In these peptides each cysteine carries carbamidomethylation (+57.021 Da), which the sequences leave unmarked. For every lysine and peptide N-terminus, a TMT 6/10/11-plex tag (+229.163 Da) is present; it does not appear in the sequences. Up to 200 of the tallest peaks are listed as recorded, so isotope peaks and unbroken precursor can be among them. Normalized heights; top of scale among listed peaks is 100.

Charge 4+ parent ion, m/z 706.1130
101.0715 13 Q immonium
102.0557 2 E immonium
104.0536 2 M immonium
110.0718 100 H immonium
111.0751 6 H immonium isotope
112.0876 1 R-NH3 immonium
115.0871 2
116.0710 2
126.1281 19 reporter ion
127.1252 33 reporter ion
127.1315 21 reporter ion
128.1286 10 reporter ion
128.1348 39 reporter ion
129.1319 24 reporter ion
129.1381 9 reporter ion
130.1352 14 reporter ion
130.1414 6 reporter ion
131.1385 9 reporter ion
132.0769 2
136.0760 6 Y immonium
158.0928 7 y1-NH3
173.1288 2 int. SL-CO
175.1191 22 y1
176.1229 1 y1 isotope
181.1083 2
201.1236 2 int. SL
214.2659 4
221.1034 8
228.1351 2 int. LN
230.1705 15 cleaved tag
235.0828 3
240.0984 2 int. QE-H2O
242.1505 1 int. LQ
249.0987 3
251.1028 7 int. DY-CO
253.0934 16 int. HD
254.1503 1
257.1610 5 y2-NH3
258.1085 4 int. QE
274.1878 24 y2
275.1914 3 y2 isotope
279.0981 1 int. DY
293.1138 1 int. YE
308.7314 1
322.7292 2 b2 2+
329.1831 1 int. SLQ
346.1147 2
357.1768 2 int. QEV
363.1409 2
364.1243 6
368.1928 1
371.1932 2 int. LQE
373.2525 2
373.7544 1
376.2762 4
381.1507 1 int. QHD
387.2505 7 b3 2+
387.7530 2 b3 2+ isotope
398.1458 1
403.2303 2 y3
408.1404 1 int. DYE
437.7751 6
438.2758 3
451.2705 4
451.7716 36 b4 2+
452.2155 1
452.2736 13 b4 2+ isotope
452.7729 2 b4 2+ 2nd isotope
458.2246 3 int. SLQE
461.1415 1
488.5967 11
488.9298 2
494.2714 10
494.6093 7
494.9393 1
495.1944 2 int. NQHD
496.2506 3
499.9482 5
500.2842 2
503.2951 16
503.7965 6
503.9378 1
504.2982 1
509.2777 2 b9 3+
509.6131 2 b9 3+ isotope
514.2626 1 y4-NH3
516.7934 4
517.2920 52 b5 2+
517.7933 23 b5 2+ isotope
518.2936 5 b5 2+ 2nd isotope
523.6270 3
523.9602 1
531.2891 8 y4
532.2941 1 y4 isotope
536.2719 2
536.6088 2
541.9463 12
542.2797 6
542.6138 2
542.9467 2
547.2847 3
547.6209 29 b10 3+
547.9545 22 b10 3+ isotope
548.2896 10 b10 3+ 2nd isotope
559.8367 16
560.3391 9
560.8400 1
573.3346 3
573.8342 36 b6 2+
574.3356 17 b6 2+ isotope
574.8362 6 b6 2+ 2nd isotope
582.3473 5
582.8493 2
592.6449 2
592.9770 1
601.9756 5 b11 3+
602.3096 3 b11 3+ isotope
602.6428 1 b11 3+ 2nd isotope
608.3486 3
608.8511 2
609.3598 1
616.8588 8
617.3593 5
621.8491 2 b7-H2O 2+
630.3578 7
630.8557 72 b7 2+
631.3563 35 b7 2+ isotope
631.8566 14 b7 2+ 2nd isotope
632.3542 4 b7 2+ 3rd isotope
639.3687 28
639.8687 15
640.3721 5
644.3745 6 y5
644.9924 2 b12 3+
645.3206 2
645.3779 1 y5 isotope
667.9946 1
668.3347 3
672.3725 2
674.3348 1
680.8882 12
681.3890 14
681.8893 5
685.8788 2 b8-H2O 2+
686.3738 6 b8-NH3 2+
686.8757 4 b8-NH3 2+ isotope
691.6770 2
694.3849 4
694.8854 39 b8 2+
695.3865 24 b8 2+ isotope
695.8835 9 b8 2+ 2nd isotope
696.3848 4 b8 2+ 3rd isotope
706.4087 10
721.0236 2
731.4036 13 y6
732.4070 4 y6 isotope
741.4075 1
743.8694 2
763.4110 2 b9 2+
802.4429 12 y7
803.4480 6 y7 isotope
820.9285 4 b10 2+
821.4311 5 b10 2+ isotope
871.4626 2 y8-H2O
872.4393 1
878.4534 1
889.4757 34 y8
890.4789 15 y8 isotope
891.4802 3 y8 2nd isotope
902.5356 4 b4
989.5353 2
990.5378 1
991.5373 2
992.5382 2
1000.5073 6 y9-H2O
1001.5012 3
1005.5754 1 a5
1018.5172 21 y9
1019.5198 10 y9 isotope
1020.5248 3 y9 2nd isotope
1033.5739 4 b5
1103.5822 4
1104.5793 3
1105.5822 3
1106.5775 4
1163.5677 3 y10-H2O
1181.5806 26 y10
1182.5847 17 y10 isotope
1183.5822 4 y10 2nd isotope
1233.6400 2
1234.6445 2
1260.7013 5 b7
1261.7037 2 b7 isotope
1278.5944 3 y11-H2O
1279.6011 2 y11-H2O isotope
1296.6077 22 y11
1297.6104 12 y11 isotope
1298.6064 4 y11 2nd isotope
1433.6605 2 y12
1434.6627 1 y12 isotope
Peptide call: GKEEMLNQHDYESASLQEVR (almost certain)
PTMs: only the fixed ones
Mass error: +3.9 ppm
Intensity explained: 77%
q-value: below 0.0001
Protein match: Alpha-actinin-3 (Actn3, O88990)
Protein positions: 425-444
Organism: Mus musculus
Order not fixed by the main ion series: G1-K2

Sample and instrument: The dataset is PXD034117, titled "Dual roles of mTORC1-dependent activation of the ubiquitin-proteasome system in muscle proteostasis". The sample was taken from Mus musculus. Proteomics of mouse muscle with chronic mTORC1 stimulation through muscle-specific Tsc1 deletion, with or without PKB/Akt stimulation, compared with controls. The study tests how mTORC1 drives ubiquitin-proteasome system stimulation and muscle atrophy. Experimental condition: material: skeletal muscle. Digestion: trypsin. Acquisition was done on Q Exactive HF.